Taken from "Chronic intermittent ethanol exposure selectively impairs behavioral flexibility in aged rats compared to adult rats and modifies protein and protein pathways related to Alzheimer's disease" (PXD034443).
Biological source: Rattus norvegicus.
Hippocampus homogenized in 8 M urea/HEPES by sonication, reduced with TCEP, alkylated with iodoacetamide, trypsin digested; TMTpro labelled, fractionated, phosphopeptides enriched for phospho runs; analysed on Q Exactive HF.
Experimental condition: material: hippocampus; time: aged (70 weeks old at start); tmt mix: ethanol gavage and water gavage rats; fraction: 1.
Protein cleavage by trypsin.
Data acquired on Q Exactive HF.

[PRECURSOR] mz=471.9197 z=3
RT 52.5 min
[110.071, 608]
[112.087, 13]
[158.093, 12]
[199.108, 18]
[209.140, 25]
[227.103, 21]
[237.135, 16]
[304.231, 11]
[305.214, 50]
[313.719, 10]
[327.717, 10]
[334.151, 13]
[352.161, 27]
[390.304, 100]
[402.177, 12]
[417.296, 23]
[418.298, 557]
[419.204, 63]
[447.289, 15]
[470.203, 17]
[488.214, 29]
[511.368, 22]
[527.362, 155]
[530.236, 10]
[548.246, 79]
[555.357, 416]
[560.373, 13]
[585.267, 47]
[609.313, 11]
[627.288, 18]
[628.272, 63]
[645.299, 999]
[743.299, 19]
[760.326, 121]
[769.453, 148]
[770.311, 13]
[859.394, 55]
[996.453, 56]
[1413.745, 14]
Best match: [TMTpro]-LHVDPEN[Ammonia-loss]FR (70%)
Ions assigned: 110.071 imm(H) | 112.087 imm(R-NH3) | 158.093 y1-NH3 | 199.108 int. PE-CO | 209.140 int. HV-CO | 227.103 int. PE | 237.135 int. HV | 305.214 whole tag | 327.717 b3^2 | 352.161 int. HVD | 390.304 a1 | 402.177 y3-NH3 | 418.298 b1 | 419.204 y3 | 527.362 a2 | 530.236 y4-H2O | 548.246 y4 | 555.357 b2 | 627.288 y5-H2O | 628.272 y5-NH3 | 645.299 y5 | 743.299 y6-NH3 | 760.326 y6 | 769.453 b4 | 859.394 y7 | 996.453 y8 | 1413.745 precursor